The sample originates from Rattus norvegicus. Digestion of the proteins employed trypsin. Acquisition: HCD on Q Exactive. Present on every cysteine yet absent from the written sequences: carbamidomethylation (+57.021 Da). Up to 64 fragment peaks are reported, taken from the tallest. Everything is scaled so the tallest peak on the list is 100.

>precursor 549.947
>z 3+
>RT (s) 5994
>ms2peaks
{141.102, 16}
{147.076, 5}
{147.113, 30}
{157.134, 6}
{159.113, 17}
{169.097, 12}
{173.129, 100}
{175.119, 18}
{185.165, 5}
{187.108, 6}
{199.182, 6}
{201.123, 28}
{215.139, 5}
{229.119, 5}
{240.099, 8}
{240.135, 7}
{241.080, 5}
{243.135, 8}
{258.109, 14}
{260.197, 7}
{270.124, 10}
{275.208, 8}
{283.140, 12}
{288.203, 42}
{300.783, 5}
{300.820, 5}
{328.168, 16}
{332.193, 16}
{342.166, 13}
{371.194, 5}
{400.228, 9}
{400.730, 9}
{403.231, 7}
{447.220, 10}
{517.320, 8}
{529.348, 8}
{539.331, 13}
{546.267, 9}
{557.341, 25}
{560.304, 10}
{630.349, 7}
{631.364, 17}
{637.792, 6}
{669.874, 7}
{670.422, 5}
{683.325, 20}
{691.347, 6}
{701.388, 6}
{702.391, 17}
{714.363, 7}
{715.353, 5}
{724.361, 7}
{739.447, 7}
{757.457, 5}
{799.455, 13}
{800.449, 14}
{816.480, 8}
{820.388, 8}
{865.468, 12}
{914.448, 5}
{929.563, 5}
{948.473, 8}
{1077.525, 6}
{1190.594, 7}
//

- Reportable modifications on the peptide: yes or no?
  Yes. Reportable: deamidation on N11.

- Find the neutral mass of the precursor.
  (m/z − 1.00728) × 3 = 1646.819 Da.

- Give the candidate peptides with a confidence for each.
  {"SIEQLEKEMLN[Deamidated]GQK": 0.99}

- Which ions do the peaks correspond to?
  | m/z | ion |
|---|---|
| 147.113 | y1 |
| 173.129 | a2 |
| 201.123 | b2 |
| 332.193 | y3 |
| 371.194 | internal IEQ |
| 447.220 | y4 |
| 560.304 | y5 |
| 683.325 | b6-NH3 |
| 691.347 | y6 |
| 715.353 | y12-H2O++ |
| 724.361 | y12++ |
| 820.388 | y7 |
| 1077.525 | y9 |

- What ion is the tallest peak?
  Peak m/z 173.129 -> a2: the first 2 residues (SI), charge 1+, minus CO.

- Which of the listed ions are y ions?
  y1, y3, y4, y5, y6, y7, y9 and y12.

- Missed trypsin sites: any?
  1 skipped, after K7.

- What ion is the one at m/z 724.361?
  The ion y12++ accounts for m/z 724.361: the last 12 residues (EQLEKEMLNGQK), charge 2+.